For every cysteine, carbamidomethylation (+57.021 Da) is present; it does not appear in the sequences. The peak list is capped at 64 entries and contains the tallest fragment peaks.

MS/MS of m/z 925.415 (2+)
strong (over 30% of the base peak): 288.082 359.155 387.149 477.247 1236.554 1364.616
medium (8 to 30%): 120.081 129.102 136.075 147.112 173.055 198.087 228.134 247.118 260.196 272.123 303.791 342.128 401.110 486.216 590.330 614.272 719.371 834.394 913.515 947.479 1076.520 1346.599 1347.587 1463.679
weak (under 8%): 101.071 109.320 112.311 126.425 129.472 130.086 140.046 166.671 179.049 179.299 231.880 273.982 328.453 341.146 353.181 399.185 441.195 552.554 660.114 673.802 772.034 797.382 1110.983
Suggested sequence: DGDVVQCEIDEIGCIK [0.99]
Modified residues: only the fixed ones | Calculated monoisotopic mass: 1848.8234 Da | Share of listed intensity explained: 74% | Cleavages seen: 13 of 15 | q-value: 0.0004
Interpreted peaks:
* 147.112 = y1
* 260.196 = y2
* 477.247 = y4
* 590.330 = y5
* 719.371 = y6
* 834.394 = y7
* 947.479 = y8
* 1076.520 = y9
* 1236.554 = y10
* 1364.616 = y11
* 1463.679 = y12
* 173.055 = b2
* 288.082 = b3
* 387.149 = b4
* 486.216 = b5
* 614.272 = b6
* 129.102 = y1-H2O
* 130.086 = y1-NH3
* 1346.599 = y11-H2O
* 1347.587 = y11-NH3
* 673.802 = y11-H2O++
* 359.155 = a4
* 228.134 = internal VQ
* 272.123 = internal GDV
* 101.071 = imm Q

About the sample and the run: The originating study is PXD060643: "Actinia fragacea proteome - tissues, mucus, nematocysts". The analysed material came from Actinia fragacea. Sample details: extract: SDT buffer protein extract, trypsin digest. Protease for the digest: trypsin. Spectra were recorded on Q Exactive HF using HCD fragmentation.